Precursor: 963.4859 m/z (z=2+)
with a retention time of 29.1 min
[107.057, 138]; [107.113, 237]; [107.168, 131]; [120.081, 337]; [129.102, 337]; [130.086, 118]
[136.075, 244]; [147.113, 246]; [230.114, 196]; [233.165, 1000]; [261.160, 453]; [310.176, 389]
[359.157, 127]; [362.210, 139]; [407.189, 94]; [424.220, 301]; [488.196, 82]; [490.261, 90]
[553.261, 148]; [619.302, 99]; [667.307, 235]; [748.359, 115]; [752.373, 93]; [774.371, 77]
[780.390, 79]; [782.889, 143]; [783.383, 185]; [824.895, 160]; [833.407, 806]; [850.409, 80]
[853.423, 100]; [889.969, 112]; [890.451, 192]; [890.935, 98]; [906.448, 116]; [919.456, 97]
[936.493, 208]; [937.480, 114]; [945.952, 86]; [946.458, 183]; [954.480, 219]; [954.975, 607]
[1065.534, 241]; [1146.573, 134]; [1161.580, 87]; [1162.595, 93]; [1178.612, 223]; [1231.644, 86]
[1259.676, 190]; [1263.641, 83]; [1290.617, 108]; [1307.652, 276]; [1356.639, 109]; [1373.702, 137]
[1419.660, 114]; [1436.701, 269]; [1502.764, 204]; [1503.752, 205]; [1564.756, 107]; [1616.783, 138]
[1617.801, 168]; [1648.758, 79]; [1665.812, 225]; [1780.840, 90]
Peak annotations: y1 +K 147.113, y2 +Y 310.176, y3 +N 424.220, y4 +E 553.261, y5 +N 667.307, y6 +I 780.390, y7 +R 936.493, y8 +E 1065.534, y9 +I 1178.612, y10 +E 1307.652, y11 +E 1436.701, y12 +Q 1564.756, y12(2+) 782.889, y13 +T 1665.812, y13(2+) 833.407, b2 +FI 261.160, b3 +T 362.210, b4 +Q 490.261, b5 +E 619.302, b6 +E 748.359, b9 +IER 1146.573, b10 +I 1259.676, b11 +N 1373.702, b12 +E 1502.764, b13 +N 1616.783, y1-18 129.102, y1-17 130.086, y3-17 407.189, y7-17 919.456, y9-17 1161.580, y10-17 1290.617, y11-17 1419.660, y12-17(2+) 774.371, y13-17 1648.758, y13-17(2+) 824.895, a2 233.165, p-18(2+) 954.480, p-17(2+) 954.975, internal TQ 230.114, internal TQE 359.157, internal TQEE 488.196, immonium F 120.081, immonium Y 136.075
Assignment: FITQEEIERINENYK (prob. 99%)
Modified residues: none
Chemical formula: C85H132N22O29
Theoretical neutral mass: 1924.9531 Da
Error: +2.2 ppm
Intensity explained: 78%
Backbone bonds with an ion: 13 of 14
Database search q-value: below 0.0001
Measured neutral mass: 1924.957 Da
Order not fixed by the main ion series: F1-I2

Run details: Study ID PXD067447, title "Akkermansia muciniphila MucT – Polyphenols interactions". The material is from Akkermansia muciniphila ATCC BAA-835. The sample: strain: MucT (ATCC BAA-835); material: cells; medium: basal medium; treatment: vehicle control; time: 12 h. Proteins were digested with trypsin. Acquisition details: instrument Orbitrap Exploris 480, fragmentation HCD.